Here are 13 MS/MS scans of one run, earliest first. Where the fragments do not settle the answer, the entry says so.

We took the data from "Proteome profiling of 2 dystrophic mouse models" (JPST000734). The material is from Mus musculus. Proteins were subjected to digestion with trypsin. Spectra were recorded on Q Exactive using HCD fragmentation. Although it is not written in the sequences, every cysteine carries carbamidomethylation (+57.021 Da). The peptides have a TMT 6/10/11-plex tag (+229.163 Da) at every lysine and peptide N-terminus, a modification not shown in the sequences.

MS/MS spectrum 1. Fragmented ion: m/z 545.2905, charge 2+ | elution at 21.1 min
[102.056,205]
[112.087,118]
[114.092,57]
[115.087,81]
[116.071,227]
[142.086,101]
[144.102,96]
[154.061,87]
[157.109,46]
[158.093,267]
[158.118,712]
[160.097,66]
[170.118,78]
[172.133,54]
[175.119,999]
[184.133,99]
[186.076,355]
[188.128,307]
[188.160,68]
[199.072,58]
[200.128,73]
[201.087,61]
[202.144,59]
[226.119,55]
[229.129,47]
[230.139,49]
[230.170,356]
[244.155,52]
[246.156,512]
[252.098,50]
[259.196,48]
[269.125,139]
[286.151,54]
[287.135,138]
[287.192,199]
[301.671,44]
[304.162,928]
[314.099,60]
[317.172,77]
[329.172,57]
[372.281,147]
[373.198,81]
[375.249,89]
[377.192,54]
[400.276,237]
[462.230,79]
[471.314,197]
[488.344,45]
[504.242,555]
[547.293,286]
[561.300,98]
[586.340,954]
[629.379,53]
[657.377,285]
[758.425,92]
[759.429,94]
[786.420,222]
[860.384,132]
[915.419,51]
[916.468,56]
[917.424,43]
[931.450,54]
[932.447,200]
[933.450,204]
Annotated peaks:
102.056  immonium E
112.087  immonium R-17
157.109  y1-18
158.093  y1-17
175.119  y1
201.087  int AE
230.170  tag ion
259.196  a1
286.151  y2-18
287.135  y2-17
287.192  b1
304.162  y2
372.281  a2
400.276  b2
471.314  b3
504.242  y4
586.340  b4
629.379  a5
657.377  b5
758.425  a6
786.420  b6
Proposed peptides:
- GLADAEER (near certain)

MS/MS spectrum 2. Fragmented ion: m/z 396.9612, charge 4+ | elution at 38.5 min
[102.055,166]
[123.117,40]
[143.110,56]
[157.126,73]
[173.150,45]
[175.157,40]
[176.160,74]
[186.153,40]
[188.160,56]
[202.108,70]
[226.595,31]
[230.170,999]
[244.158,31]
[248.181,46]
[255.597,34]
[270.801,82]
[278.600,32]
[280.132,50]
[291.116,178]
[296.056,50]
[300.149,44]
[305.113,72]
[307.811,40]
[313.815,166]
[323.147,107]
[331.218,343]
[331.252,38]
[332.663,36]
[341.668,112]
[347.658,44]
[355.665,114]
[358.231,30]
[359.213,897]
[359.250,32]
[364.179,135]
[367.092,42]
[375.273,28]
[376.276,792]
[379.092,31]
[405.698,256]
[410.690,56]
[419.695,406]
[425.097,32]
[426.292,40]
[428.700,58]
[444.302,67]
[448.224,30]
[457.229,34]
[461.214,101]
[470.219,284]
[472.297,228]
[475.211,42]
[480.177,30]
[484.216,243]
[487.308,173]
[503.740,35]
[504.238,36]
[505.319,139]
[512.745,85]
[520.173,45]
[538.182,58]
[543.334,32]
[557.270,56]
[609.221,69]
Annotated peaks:
102.055  immonium E
230.170  tag ion
244.158  y2-18^2+
331.218  a1
359.213  b1
359.250  y1-17
367.092  int AE[Cation:Ca]Q
376.276  y1
425.097  int E[Cation:Ca]QE
444.302  a2
472.297  b2
480.177  int LAE[Cation:Ca]Q
487.308  y2-18
505.319  y2
512.745  y6-18^2+
538.182  int E[Cation:Ca]QEL
543.334  b3
557.270  y7^2+
Proposed peptides:
- ELAEQELEK with a calcium ion in place of two protons (+37.947 Da) (unlocalised) (very likely)

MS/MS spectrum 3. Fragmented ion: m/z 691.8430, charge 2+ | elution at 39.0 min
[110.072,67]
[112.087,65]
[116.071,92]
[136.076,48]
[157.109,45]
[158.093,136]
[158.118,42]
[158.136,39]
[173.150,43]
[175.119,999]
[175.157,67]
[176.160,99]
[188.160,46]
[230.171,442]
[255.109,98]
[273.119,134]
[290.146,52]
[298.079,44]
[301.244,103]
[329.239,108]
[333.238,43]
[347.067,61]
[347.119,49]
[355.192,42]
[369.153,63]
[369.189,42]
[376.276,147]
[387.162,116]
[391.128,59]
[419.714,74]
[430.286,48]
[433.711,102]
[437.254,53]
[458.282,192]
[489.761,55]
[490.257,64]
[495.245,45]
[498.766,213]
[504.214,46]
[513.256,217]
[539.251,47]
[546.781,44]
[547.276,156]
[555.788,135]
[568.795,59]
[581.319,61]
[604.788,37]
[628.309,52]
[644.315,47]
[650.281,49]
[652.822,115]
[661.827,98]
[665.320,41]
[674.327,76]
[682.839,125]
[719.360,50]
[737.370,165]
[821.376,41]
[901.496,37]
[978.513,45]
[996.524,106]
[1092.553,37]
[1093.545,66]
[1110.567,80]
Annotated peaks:
112.087  immonium R-17
157.109  y1-18
158.093  y1-17
175.119  y1
230.171  tag ion
273.119  y2-17
290.146  y2
301.244  a1
329.239  b1
387.162  y3-17
430.286  a2
458.282  b2
682.839  parent-18^2+
1093.545  b7
Proposed peptides:
- VELQELNDR and a calcium ion in place of two protons (+37.947 Da), position not fixed by the fragments (very likely)

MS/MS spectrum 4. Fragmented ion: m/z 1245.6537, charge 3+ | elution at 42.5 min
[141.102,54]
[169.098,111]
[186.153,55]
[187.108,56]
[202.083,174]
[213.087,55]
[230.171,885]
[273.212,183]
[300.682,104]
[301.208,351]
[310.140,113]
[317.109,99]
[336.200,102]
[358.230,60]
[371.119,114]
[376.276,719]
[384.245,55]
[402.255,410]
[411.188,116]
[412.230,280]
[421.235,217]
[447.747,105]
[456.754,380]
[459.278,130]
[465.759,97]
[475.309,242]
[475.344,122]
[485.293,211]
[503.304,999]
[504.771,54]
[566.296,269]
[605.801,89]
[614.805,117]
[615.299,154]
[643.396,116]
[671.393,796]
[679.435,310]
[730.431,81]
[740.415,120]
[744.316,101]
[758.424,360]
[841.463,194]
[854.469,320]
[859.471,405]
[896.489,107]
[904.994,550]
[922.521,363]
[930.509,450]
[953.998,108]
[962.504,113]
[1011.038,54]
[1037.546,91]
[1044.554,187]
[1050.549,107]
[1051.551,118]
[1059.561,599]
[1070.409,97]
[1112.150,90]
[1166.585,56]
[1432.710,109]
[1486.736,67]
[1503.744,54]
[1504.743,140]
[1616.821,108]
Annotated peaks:
141.102  int PA-28
169.098  int PA
187.108  int VS
202.083  int NS
213.087  int PD
230.171  tag ion
273.212  a1
301.208  b1
310.140  int PPD
317.109  int NSD
376.276  y1
384.245  b2-18
402.255  b2
411.188  int PPDT
475.309  a3
475.344  y2
485.293  b3-18
503.304  b3
643.396  a5
671.393  b5
679.435  y4
730.431  a6
740.415  b6-18
758.424  b6
841.463  b7-18
854.469  y11^2+
859.471  b7
904.994  y12^2+
922.521  y6
930.509  b8
953.998  y13-17^2+
962.504  y13^2+
1011.038  y14^2+
1037.546  y7
1044.554  b9
1050.549  y15-18^2+
1059.561  y15^2+
1166.585  y8
1432.710  b13
1503.744  b14
1504.743  b14 13C
1616.821  b15
Proposed peptides:
- ATTPASTANSDVSAIPPDTPSKEDNEGFVK at M+1 (near certain)

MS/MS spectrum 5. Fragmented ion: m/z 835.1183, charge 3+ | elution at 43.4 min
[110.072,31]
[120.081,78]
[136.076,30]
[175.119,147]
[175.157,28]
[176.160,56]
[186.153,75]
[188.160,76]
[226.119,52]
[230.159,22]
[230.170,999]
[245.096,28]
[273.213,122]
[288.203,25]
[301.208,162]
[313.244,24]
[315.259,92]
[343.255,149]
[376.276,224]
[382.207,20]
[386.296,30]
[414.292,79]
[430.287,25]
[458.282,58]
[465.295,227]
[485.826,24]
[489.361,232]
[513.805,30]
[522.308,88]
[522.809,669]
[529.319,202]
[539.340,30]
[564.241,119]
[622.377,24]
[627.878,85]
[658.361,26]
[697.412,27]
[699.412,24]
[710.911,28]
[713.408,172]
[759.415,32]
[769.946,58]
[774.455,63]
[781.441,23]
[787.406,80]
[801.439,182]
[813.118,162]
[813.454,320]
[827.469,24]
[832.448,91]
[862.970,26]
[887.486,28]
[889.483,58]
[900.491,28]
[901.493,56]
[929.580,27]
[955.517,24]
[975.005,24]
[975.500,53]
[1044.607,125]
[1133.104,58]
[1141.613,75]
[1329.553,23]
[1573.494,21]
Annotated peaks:
136.076  immonium Y
230.170  tag ion
273.213  a1
301.208  b1
376.276  y1
386.296  a2
414.292  b2
489.361  y2
529.319  b3
658.361  b4
710.911  b8^2+
759.415  a5
774.455  y5-64
787.406  b5
801.439  y9^2+
813.118  parent-64^3+
813.454  parent-64^3+ 13C
832.448  b10^2+
889.483  y6-64
900.491  b6
901.493  b6 13C
Proposed peptides:
- ALDEELYKQDSM[Oxidation]DLK at M+2 (near certain)

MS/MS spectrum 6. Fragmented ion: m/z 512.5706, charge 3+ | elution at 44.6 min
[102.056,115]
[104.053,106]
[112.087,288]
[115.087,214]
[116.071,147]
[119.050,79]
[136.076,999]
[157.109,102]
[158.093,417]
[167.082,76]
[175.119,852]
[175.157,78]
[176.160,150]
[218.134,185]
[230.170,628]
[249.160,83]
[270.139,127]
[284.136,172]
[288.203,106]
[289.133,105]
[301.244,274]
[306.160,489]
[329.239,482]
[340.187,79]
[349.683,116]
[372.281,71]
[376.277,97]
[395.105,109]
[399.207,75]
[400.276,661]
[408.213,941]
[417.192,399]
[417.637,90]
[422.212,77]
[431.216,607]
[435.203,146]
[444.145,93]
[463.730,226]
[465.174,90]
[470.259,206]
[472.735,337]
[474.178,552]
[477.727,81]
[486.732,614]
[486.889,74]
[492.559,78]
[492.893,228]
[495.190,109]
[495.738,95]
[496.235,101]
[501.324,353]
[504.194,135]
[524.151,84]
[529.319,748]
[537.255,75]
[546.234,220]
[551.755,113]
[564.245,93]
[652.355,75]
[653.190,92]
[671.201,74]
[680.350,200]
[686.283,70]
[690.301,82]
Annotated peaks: none made
Proposed peptides: unassigned

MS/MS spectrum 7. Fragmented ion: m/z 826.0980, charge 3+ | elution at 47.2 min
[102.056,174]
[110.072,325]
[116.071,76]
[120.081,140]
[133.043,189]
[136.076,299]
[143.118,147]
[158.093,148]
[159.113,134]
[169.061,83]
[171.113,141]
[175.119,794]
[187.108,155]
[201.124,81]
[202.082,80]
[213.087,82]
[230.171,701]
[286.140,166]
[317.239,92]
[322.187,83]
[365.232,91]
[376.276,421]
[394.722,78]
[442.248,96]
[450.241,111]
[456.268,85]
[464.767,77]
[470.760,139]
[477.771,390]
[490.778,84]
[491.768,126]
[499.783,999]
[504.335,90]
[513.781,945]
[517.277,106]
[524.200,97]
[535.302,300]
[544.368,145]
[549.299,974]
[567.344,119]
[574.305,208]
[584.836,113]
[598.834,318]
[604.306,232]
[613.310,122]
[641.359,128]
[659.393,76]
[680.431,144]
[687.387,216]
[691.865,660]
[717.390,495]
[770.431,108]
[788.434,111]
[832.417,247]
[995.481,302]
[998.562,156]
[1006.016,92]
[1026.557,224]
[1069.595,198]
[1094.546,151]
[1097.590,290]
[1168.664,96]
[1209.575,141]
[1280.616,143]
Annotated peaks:
136.076  immonium Y
143.118  int AV-28
158.093  y1-17
171.113  int AV
175.119  y1
201.124  int IS
202.082  int SN
230.171  tag ion
286.140  int VAD
513.781  b9^2+
517.277  y4
549.299  b10^2+
598.834  b11^2+
604.306  y5
641.359  b5-17
691.865  b13^2+
717.390  y6
832.417  y7
995.481  y8
998.562  a9
1026.557  b9
1069.595  a10
1094.546  y9
1097.590  b10
1209.575  y10
1280.616  y11
Proposed peptides:
- RGTGGVD[Dehydrated]TAAVADVYDISNIDR (likely)
- RGTGGVDT[Dehydrated]AAVADVYDISNIDR (long shot)

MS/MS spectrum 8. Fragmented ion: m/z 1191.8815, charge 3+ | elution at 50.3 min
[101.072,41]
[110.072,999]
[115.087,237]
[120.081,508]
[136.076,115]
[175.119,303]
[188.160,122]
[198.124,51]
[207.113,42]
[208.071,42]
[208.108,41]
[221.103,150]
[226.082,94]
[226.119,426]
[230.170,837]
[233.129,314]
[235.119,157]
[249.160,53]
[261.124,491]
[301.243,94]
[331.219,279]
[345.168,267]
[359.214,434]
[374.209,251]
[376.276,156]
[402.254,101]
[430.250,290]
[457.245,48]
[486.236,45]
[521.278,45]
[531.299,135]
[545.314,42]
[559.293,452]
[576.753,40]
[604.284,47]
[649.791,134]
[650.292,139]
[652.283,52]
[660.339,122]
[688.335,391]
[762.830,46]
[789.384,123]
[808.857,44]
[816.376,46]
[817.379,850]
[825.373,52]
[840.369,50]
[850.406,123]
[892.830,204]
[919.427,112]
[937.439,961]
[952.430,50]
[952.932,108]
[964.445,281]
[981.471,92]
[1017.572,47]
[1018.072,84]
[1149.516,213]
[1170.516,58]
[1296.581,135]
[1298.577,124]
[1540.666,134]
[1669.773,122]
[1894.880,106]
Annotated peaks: none made
Proposed peptides: no reliable match

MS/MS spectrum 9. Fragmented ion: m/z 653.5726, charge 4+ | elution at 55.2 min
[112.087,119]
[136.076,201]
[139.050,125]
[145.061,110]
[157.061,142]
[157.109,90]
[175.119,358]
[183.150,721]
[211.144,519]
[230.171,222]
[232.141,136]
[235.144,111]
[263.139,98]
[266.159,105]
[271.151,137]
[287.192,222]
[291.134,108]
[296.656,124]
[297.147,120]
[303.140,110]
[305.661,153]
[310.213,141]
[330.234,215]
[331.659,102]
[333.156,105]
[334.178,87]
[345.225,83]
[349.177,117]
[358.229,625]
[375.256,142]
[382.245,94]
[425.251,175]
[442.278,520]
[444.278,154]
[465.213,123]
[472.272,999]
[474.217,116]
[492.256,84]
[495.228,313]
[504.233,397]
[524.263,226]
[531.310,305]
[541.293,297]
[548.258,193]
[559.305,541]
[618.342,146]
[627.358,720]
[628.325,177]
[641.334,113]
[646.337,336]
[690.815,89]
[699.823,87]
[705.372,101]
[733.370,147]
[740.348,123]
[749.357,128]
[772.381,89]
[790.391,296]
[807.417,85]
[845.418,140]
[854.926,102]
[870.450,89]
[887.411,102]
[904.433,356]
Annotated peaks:
112.087  immonium R-17
136.076  immonium Y
145.061  int SG
157.109  y1-18
175.119  y1
183.150  int PL-28
211.144  int PL
230.171  tag ion
232.141  y2
235.144  int VY-28
263.139  int VY
287.192  b1
310.213  int PLV
330.234  a2
345.225  y3
358.229  b2
425.251  y4-17
442.278  y4
444.278  a3
472.272  b3
531.310  a4
541.293  b4-18
559.305  b4
618.342  a5
627.358  y6
628.325  b5-18
646.337  b5
690.815  y13-18^2+
699.823  y13^2+
705.372  a6
733.370  b6
740.348  y14-18^2+
749.357  y14^2+
772.381  b7-18
790.391  b7
845.418  y16-18^2+
870.450  y9
887.411  b8-17
904.433  b8
Proposed peptides:
- GANSSSGNPLVYLDVGADGQPLGR with a calcium ion in place of two protons (+37.947 Da); the site is not settled (very likely)

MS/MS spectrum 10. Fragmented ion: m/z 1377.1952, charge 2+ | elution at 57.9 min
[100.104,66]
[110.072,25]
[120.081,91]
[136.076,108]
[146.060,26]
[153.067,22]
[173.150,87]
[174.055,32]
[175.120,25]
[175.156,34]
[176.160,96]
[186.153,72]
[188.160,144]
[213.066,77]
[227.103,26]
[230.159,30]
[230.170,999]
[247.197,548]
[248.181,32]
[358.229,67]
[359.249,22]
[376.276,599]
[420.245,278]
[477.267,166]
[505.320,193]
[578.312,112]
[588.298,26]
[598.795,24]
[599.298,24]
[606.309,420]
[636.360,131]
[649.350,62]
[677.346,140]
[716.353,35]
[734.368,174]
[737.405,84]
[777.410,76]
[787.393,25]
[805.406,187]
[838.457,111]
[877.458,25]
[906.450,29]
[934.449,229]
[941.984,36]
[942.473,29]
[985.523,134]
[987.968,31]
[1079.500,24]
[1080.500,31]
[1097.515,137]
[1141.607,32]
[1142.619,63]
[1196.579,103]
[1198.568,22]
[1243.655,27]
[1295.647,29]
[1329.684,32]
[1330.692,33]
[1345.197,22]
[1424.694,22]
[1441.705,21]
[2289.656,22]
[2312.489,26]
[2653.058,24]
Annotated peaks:
120.081  immonium F
136.076  immonium Y
230.170  tag ion
359.249  y1-17
376.276  y1
420.245  b1
477.267  b2
505.320  y2
578.312  a3
588.298  b3-18
606.309  b3
636.360  y3
649.350  a4
677.346  b4
716.353  b5-18
734.368  b5
737.405  y4
777.410  a6
787.393  b6-18
805.406  b6
838.457  y5
906.450  a7
934.449  b7
985.523  y6
1079.500  b8-18
1080.500  b8-18 13C
1097.515  b8
1141.607  y8
1196.579  b9
1295.647  b10
1329.684  y10
1330.692  y10 13C
1424.694  b11
1441.705  y11-17
Proposed peptides:
- W[Trp->Kynurenin]GEAGAEYVVESTGVFTTMEK (very likely)

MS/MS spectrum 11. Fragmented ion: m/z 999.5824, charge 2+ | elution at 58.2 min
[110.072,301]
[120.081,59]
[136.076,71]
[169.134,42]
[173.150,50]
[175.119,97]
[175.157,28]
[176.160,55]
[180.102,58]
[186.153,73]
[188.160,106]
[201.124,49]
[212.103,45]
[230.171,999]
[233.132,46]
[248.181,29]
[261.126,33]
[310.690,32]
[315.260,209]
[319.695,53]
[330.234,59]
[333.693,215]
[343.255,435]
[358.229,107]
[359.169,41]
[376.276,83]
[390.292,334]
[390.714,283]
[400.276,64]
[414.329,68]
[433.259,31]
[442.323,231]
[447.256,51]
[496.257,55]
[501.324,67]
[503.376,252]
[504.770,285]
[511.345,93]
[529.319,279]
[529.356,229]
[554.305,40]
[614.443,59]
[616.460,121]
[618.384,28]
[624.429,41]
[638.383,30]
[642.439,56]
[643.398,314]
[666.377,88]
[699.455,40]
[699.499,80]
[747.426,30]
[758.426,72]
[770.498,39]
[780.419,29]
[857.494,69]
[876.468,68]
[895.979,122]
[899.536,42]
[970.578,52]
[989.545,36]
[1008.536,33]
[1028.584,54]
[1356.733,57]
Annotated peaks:
230.171  tag ion
315.260  a1
343.255  b1
376.276  y1
414.329  a2
442.323  b2
511.345  b3-18
529.356  b3
614.443  a4
624.429  b4-18
642.439  b4
643.398  y4
699.455  b5
758.426  y5
770.498  b6
857.494  y6
899.536  b7
970.578  y7
1028.584  b8
1356.733  y11
Proposed peptides:
- LVSIGAEEIVDGN[Ammonia-loss]LK (likely)

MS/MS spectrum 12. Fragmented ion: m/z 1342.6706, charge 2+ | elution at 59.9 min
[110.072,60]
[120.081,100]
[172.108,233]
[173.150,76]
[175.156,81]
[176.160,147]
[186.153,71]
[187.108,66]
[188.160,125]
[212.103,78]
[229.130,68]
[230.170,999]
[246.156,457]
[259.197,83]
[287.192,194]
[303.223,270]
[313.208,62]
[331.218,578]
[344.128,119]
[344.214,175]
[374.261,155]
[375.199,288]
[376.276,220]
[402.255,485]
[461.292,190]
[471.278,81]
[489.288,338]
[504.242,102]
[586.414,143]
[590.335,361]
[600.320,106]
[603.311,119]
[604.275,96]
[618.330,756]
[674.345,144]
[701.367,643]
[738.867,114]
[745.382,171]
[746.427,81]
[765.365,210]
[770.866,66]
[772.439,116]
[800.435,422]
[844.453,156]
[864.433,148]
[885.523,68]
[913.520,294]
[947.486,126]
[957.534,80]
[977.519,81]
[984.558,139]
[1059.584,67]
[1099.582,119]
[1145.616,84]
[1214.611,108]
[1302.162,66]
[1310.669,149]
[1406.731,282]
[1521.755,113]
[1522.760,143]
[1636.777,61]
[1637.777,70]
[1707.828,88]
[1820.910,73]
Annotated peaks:
120.081  immonium F
172.108  y1-17
229.130  y2-17
230.170  tag ion
246.156  y2
303.223  a1
331.218  b1
374.261  a2
375.199  y3
402.255  b2
461.292  a3
471.278  b3-18
489.288  b3
504.242  y4
590.335  a4
600.320  b4-18
603.311  y5
618.330  b4
674.345  y6
701.367  b5-64
745.382  y7
765.365  b5
800.435  b6-64
844.453  y8
864.433  b6
913.520  b7-64
957.534  y9
977.519  b7
984.558  b8-64
1099.582  b9-64
1145.616  y11
1214.611  b10-64
1310.669  parent-64^2+
1406.731  y13
1521.755  y14
1522.760  y14 13C
1636.777  y15
1637.777  y15 13C
1707.828  y16
1820.910  y17
Proposed peptides:
- TASEM[Oxidation]VLADDNFSTIVAAVEEGR[Methyl] (likely)
- TASEM[Oxidation]VLADDNFSTIVAAVEE[Methyl]GR (long shot)

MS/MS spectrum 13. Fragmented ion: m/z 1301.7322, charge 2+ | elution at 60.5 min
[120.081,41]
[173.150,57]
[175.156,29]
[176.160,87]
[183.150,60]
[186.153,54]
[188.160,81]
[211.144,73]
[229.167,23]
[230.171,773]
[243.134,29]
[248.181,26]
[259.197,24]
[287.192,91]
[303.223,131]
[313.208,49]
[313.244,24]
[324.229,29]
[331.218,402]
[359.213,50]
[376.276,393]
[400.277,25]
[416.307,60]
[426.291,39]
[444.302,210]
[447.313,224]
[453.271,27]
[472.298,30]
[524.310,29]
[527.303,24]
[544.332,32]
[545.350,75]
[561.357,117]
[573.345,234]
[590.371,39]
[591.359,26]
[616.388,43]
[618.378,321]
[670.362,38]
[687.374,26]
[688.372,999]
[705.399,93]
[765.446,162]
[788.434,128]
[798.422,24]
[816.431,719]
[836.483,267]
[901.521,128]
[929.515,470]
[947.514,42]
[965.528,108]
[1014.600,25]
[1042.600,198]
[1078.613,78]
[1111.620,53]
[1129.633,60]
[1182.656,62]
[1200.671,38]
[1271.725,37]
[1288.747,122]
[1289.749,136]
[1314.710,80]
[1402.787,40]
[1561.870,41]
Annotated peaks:
120.081  immonium F
183.150  int PL-28
211.144  int PL
230.171  tag ion
243.134  int LE
303.223  a1
324.229  int PLL
331.218  b1
376.276  y1
416.307  a2
426.291  b2-18
444.302  b2
447.313  y2
453.271  int PLLE
524.310  int PLLEA
544.332  y3-17
545.350  a3
561.357  y3
573.345  b3
618.378  y4
670.362  b4-18
688.372  b4
765.446  y5
788.434  a5
798.422  b5-18
816.431  b5
836.483  y6
901.521  a6
929.515  b6
947.514  y7-18
965.528  y7
1014.600  a7
1042.600  b7
1078.613  y8
1111.620  b8-18
1129.633  b8
1182.656  b9-18
1200.671  b9
1271.725  y10-17
1288.747  y10
1289.749  y10 13C
1314.710  b10
1402.787  y11
Proposed peptides:
- TLEDQIISANPLLEAFGNAK (near certain)